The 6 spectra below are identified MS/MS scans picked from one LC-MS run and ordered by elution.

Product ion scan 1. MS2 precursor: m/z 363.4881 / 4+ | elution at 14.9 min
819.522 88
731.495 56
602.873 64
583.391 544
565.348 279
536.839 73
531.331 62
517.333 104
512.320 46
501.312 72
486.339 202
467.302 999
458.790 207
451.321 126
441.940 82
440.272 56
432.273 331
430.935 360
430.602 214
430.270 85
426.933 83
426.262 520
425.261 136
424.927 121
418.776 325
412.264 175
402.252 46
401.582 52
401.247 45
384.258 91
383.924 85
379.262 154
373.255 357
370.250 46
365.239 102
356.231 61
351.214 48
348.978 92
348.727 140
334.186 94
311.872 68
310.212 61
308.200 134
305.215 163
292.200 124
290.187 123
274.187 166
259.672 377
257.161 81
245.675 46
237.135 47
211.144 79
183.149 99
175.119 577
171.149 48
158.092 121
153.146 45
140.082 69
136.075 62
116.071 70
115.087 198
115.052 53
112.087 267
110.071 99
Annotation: 112.087 -> imm R-NH3 | 158.092 -> y1-NH3 | 175.119 -> y1 | 183.149 -> int PL-CO | 211.144 -> int PL | 257.161 -> y2-NH3 | 259.672 -> b2(2+) | 274.187 -> y2 | 290.187 -> b5(3+) | 292.200 -> y5(2+) | 305.215 -> intact tag | 308.200 -> b3(2+) | 310.212 -> int PLV | 311.872 -> y8(3+) | 351.214 -> int RPP | 356.231 -> y3-NH3 | 370.250 -> y6(2+) | 373.255 -> y3 | 418.776 -> y7(2+) | 426.262 -> b5-NH3(2+) | 458.790 -> y8-NH3(2+) | 467.302 -> y8(2+) | 486.339 -> y4 | 501.312 -> b2-NH3 | 531.331 -> b7-NH3(2+) | 536.839 -> y9-NH3(2+) | 583.391 -> y5 | 819.522 -> y7-NH3
Sequence: [+304.2071]-GRPPRPLVVR
P(correct): 99%

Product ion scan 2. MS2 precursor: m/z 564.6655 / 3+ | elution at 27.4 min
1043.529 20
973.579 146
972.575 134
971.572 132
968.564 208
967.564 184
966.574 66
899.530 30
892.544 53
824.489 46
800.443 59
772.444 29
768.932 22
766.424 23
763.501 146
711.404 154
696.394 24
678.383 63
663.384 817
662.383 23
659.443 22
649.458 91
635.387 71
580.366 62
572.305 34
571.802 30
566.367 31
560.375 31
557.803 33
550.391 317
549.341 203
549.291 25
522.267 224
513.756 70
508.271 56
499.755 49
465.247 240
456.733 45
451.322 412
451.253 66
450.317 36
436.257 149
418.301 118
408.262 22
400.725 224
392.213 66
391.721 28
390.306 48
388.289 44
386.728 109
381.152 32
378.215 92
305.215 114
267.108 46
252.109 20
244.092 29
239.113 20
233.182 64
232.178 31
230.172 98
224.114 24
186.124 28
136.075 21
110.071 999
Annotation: 110.071 -> imm H | 224.114 -> int NH-CO | 239.113 -> int HE-CO | 244.092 -> int EN | 252.109 -> int NH | 267.108 -> int HE | 305.215 -> intact tag | 381.152 -> int NHE | 391.721 -> b4-H2O(2+) | 392.213 -> b4-NH3(2+) | 400.725 -> b4(2+) | 408.262 -> a1 | 436.257 -> b1 | 451.322 -> y1 | 456.733 -> b5-NH3(2+) | 465.247 -> b5(2+) | 513.756 -> b6-NH3(2+) | 522.267 -> b6(2+) | 549.341 -> b2 | 550.391 -> y2 | 571.802 -> b7(2+) | 572.305 -> b7(2+) isotope | 635.387 -> a3 | 649.458 -> y3 | 663.384 -> b3 | 763.501 -> y4 | 772.444 -> a4 | 800.443 -> b4 | 892.544 -> y5 | 1043.529 -> b6
Sequence: [+304.2071]-MLNHENVVK[+304.2071]
P(correct): 99%

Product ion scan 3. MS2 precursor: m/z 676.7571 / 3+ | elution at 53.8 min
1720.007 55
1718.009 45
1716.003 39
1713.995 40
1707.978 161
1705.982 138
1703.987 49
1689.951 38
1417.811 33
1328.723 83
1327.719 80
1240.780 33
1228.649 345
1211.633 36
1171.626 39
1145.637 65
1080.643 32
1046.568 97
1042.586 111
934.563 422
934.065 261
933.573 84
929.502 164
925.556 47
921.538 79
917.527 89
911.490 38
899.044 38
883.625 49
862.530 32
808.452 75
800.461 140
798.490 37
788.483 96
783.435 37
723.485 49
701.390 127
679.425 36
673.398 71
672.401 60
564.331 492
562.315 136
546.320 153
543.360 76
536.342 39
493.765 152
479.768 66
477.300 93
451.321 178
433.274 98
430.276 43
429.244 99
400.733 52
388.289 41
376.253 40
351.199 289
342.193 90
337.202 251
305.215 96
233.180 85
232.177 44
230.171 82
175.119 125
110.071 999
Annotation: 305.215 -> intact tag | 433.274 -> b1 | 451.321 -> y1 | 562.315 -> b2 | 788.483 -> b4 | 798.490 -> y8(2+) | 883.625 -> y2 | 917.527 -> b5 | 1046.568 -> b6 | 1145.637 -> b7 | 1240.780 -> y5
Sequence: [+304.2071]-QELLEEVK[+304.2071]K[+304.2071]
P(correct): 90%

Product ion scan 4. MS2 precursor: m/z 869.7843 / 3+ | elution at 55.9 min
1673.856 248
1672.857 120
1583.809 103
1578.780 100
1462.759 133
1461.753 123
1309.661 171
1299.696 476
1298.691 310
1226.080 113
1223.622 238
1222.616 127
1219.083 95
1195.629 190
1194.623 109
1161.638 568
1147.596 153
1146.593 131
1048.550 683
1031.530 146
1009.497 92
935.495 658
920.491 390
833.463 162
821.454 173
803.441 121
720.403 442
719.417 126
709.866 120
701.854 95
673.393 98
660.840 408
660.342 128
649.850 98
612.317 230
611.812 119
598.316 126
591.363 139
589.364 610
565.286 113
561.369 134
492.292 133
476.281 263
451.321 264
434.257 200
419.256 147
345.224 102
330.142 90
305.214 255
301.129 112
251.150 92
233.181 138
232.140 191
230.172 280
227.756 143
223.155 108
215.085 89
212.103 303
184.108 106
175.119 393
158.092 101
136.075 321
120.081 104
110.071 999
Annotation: 110.071 -> imm H | 120.081 -> imm F | 136.075 -> imm Y | 158.092 -> y1-NH3 | 175.119 -> y1 | 184.108 -> int NP-CO | 212.103 -> int NP | 223.155 -> int HL-CO | 232.140 -> y2 | 251.150 -> int HL | 301.129 -> int YH | 305.214 -> intact tag | 330.142 -> int QSN | 345.224 -> y3 | 419.256 -> b1 | 476.281 -> b2 | 492.292 -> y4 | 561.369 -> a3 | 589.364 -> b3 | 591.363 -> y5 | 649.850 -> y11(2+) | 719.417 -> y6 | 720.403 -> b4 | 803.441 -> b5-H2O | 821.454 -> b5 | 833.463 -> y7 | 920.491 -> y8 | 935.495 -> b6 | 1031.530 -> y9-NH3 | 1048.550 -> y9 | 1146.593 -> b8 | 1147.596 -> b8 isotope | 1161.638 -> y10 | 1298.691 -> y11 | 1299.696 -> y11 isotope | 1309.661 -> b9 | 1461.753 -> y12 | 1462.759 -> y12 isotope | 1672.857 -> y14
Sequence: [+304.2071]-NGIMTNPNYHLQSNQVFLGR
P(correct): 99%

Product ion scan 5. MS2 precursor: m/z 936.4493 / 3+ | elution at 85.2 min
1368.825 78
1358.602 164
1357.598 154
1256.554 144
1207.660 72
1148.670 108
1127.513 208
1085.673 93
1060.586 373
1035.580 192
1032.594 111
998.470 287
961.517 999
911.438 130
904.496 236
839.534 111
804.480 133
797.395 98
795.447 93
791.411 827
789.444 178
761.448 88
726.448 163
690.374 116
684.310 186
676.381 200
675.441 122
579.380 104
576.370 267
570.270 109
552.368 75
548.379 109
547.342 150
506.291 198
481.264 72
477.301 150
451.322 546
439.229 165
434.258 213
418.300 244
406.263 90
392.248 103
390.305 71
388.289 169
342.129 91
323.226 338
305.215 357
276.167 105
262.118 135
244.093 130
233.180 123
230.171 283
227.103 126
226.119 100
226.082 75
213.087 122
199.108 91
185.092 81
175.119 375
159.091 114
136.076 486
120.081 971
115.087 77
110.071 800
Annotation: 120.081 -> imm F | 136.076 -> imm Y | 175.119 -> y1 | 226.082 -> int NE-H2O | 244.093 -> int NE | 262.118 -> int FN | 276.167 -> y2 | 305.215 -> intact tag | 406.263 -> a1 | 434.258 -> b1 | 439.229 -> y3 | 547.342 -> b2 | 570.270 -> y4 | 676.381 -> b3 | 684.310 -> y5 | 791.411 -> b4 | 797.395 -> y6 | 904.496 -> b5 | 911.438 -> y7 | 961.517 -> b6 | 998.470 -> y8 | 1032.594 -> a7 | 1060.586 -> b7 | 1127.513 -> y9 | 1207.660 -> b8 | 1256.554 -> y10 | 1357.598 -> y11 | 1358.602 -> y11 isotope
Sequence: [+304.2071]-ELEDLGVFNETEESNLNMYTR
P(correct): 99%

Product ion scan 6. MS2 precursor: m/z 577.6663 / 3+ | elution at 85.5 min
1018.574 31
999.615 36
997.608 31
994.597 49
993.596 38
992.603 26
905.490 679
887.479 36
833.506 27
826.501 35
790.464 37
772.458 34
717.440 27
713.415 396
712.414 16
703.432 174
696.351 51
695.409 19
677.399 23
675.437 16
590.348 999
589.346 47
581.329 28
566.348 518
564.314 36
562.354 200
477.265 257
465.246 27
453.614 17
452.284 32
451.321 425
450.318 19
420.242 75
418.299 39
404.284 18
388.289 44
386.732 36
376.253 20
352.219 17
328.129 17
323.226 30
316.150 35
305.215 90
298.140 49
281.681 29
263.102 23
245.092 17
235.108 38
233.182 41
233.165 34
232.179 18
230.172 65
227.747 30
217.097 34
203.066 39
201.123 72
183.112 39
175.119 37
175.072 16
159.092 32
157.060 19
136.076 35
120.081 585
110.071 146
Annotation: 120.081 -> imm F | 175.072 -> int SD-CO | 183.112 -> int IS-H2O | 201.123 -> int IS | 203.066 -> int SD | 235.108 -> int FD-CO | 263.102 -> int FD | 298.140 -> int ISD-H2O | 305.215 -> intact tag | 316.150 -> int ISD | 420.242 -> b1 | 451.321 -> y1 | 477.265 -> b2 | 562.354 -> a3 | 566.348 -> y2 | 590.348 -> b3 | 675.437 -> a4 | 695.409 -> y3-H2O | 703.432 -> b4 | 713.415 -> y3 | 772.458 -> b5-H2O | 790.464 -> b5 | 826.501 -> y4 | 887.479 -> b6-H2O | 905.490 -> b6 | 1018.574 -> b7
Sequence: [+304.2071]-DGIISDIFDK[+304.2071]
P(correct): 99%

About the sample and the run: The biological material was derived from Homo sapiens. Recorded for this sample: material: cells. Proteins were cut into peptides with trypsin. Precursors were fragmented using HCD.